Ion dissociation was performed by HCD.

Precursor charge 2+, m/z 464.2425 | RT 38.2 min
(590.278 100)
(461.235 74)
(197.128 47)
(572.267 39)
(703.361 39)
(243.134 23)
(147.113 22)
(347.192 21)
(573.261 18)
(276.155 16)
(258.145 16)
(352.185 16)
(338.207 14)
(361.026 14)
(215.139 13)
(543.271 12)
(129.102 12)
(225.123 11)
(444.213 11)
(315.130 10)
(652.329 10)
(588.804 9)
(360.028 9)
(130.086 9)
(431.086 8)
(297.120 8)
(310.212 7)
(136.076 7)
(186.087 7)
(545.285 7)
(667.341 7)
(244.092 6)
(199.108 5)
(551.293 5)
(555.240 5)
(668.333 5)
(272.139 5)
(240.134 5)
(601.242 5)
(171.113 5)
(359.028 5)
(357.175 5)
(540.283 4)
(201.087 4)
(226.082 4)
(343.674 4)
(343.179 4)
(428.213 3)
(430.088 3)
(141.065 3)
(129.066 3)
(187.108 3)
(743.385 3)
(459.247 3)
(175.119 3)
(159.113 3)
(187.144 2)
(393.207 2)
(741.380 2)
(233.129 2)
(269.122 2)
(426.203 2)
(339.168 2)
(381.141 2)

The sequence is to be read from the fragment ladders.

The precursor, m/z 464.2425 with charge state 2+, has neutral mass 926.470 Da.

y series, C-terminal residue first, counted from water plus a proton (19.018):
y1 147.113: +128.095 = K
y2 276.155: +129.042 = E
y3 347.192: +71.037 = A
y4 461.235: +114.043 = N
y5 590.278: +129.043 = E
y6 703.361: +113.083 = L/I
Step from the last y ion to MH+: 224.12 = an unassigned stretch

With a proton (1.007) as the starting point, the b ladder from the N-terminus reads:
b(n) 225.123: +224.116 = an unassigned stretch
b(n) 338.207: +113.084 = L/I
b(n) 652.329: +314.122 = tentatively Q + W, order unknown
MH+ - H2O - last b ion: 257.14 = tentatively E + K, or R + T, order unknown

From these steps alone: [224.116]LENAEK. I and L are not distinguished.

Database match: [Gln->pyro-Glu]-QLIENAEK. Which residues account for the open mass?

Gap 224.116 -> [Gln->pyro-Glu]-QL (224.116)
Whole peptide: calculated 926.471 Da, measured 926.470.

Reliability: high, 99%
Annotated peaks: 129.102 y1-H2O+; 130.086 y1-NH3+; 147.113 y1+; 186.087 internal NA; 197.128 a2+; 201.087 internal AE; 215.139 internal IE-CO; 225.123 b2+; 226.082 internal EN-H2O; 243.134 internal IE; 244.092 internal EN; 258.145 y2-H2O+; 276.155 y2+; 297.120 internal ENA-H2O; 310.212 a3+; 315.130 internal ENA; 338.207 b3+; 339.168 internal IEN-H2O; 343.179 y6-H2O++; 343.674 y6-NH3++; 347.192 y3+; 352.185 y6++; 357.175 internal IEN; 428.213 internal IENA; 444.213 y4-NH3+; 461.235 y4+; 572.267 y5-H2O+; 590.278 y5+; 652.329 b6+; 703.361 y6+